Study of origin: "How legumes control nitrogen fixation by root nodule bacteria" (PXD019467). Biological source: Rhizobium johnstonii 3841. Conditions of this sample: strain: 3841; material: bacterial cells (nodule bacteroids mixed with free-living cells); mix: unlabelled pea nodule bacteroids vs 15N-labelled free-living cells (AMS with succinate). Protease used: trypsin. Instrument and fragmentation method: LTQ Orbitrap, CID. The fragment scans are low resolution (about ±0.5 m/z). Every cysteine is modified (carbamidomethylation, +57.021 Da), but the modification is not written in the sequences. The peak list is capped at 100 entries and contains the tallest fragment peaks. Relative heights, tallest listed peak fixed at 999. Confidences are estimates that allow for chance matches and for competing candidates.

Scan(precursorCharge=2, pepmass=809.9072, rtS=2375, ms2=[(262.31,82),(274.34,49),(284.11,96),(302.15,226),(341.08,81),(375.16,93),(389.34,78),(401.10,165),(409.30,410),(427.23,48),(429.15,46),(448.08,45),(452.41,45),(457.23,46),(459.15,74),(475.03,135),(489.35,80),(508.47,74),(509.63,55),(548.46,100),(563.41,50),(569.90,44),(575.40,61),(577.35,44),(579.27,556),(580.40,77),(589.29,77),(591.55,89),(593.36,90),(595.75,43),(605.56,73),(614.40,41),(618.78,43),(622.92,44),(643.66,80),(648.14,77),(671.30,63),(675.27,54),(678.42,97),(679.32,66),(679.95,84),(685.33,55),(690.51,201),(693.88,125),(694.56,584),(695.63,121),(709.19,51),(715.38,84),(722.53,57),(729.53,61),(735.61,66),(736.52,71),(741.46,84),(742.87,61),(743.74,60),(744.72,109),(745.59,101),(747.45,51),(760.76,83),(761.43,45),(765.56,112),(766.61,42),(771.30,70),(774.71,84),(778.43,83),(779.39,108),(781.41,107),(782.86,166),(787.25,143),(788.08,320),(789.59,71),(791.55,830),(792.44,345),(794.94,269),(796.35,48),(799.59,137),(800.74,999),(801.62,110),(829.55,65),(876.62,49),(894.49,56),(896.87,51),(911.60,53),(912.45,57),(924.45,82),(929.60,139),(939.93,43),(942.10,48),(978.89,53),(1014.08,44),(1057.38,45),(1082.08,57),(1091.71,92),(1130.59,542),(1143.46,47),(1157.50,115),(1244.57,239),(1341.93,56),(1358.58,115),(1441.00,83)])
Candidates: {"FINNPDEVVEDTVK": "almost certain, 98%"}
Modifications: none
Elemental formula: C71H111N17O26
Share of listed intensity explained: 23%
Backbone bonds with an ion: 6 of 13
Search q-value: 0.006
Neutral mass: 1617.800 Da
Annotated peaks: b3 = 375.16; b4 = 489.35; y11(2+) = 622.92; y12(2+) = 679.95; y6 = 690.51; y13(2+) = 736.52; precursor-18(2+) = 800.74; b8-17 = 912.45; b8 = 929.60; y10 = 1130.59; b10 = 1157.50; y11 = 1244.57; y12 = 1358.58